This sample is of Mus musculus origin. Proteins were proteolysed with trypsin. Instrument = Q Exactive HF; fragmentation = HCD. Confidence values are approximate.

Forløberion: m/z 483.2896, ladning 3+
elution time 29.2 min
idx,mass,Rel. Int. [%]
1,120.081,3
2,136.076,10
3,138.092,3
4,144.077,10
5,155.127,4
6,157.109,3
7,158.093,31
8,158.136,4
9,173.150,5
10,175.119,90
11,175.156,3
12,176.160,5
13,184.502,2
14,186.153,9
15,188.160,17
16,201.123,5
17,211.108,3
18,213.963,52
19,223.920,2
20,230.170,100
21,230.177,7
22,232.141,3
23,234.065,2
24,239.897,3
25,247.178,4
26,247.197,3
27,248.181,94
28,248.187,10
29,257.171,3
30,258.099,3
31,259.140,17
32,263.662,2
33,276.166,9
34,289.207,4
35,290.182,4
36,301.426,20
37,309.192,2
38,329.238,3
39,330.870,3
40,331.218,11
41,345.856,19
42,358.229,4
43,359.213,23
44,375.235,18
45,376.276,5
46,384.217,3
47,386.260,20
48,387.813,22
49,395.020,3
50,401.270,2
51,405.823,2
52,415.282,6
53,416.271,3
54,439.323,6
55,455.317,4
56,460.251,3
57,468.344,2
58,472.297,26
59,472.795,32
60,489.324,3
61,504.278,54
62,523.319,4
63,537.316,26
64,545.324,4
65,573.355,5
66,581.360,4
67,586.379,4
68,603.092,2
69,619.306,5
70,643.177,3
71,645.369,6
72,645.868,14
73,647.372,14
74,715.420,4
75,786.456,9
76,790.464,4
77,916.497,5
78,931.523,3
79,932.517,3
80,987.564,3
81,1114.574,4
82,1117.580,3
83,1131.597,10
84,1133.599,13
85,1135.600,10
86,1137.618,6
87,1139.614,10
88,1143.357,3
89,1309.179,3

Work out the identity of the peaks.
157.11 is y1-H2O | 158.09 is y1-NH3 | 175.12 is y1 | 230.17 is tag ion | 259.14 is y2-NH3 | 276.17 is y2 | 331.22 is a1 | 359.21 is b1 | 375.24 is y3 | 415.28 is b3^2 | 472.30 is b2 | 472.80 is b4^2 | 504.28 is y4 | 537.32 is b5^2 | 545.32 is y7^2 | 586.38 is LK[TMT6plex]D internal | 619.31 is y5 | 715.42 is LK[TMT6plex]DE internal

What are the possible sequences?
[TMT6plex]-ELK[TMT6plex]DEVTR
P(correct): 99%

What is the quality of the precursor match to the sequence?
The calculated value is m/z 483.2889, and the resulting error is +1.5 ppm.

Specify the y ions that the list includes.
y1, y2, y3, y4, y5 and y7.